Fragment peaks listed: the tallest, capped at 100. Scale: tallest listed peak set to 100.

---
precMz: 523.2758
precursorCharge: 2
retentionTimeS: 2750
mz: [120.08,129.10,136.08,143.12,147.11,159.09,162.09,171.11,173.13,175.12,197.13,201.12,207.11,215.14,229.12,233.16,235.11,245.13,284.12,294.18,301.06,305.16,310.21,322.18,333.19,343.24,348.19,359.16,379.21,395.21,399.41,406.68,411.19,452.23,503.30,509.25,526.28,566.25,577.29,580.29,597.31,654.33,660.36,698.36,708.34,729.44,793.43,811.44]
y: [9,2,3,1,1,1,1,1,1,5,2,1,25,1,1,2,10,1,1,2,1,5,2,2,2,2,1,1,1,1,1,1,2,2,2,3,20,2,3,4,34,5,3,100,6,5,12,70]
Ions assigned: {"175.12": "y1 +R", "322.18": "y2 +F", "526.28": "y4 +GF", "597.31": "y5 +A", "698.36": "y6 +T", "811.44": "y7 +L", "235.11": "b2 +SF", "348.19": "b3 +L", "305.16": "y2-NH3", "452.23": "y3-NH3", "509.25": "y4-NH3", "580.29": "y5-NH3", "793.43": "y7-H2O", "207.11": "a2", "197.13": "LT-H2O internal", "215.14": "LT internal", "120.08": "immonium F"}
Possible identities:
- SFLTAGFFR (0.99)
PTMs: none; Formula: C51H72N12O12; Monoisotopic mass: 1044.5393 Da; Error: -2.1 ppm; Intensity explained: 83%; Bond coverage: 6 of 8; From protein: PH domain-containing protein (PPAR00522_LOCUS9762, A0A7S0UZ79); Residues whose order the peaks leave open: S1-F2, G6-F7

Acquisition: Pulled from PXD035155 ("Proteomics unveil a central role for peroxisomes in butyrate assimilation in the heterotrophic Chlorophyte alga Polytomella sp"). The sample comes from Polytomella sp. SAG 198.80. Recorded for this sample: strain: SAG 198.80; material: cells; medium: HBP medium with butyrate (1 gC/L); time: exponential growth phase. Cleavage enzyme: trypsin. Analysis was carried out on Q Exactive HF.